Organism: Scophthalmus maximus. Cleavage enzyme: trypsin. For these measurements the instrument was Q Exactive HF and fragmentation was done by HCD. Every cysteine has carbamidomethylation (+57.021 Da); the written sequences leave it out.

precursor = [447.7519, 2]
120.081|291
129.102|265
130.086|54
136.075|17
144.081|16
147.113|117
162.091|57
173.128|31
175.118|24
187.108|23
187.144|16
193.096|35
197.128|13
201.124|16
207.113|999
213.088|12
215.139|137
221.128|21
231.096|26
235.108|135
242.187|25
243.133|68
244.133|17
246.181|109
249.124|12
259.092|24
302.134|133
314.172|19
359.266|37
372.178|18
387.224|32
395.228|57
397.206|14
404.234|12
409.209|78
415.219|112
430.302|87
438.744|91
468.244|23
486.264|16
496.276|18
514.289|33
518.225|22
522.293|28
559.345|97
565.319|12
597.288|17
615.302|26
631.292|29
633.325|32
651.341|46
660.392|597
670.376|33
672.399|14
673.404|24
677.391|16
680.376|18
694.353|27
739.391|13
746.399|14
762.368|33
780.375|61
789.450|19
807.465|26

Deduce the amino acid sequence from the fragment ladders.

Converting the precursor at m/z 447.7519 (2+) to neutral mass gives 893.489 Da.

Series: y; read from: C-terminus; start: water plus a proton (19.018):
y1 147.113: +128.095 = K
y2 246.181: +99.068 = V
y3 359.266: +113.085 = L/I
y4 430.302: +71.036 = A
y5 559.345: +129.043 = E
y6 660.392: +101.047 = T
y7 807.465: +147.073 = F
Taking the last y ion from MH+ leaves 87.03 = S

Assigned peptide SFTEALVK, theoretical mass 893.486 Da. The masses do not tell L from I, so that choice is not read from the ladders.

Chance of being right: 99%
Fragment annotation:
120.08  immonium F
129.10  y1-H2O+
130.09  y1-NH3+
147.11  y1+
207.11  a2+
213.09  internal TE-H2O
221.13  internal FT-CO
231.10  internal TE
235.11  b2+
246.18  y2+
249.12  internal FT
302.13  internal TEA
314.17  internal EAL
359.27  y3+
395.23  y7-H2O++
404.23  y7++
415.22  internal TEAL
430.30  y4+
438.74  prec-H2O++
518.23  b5-H2O+
559.35  y5+
660.39  y6+
789.45  y7-H2O+
807.47  y7+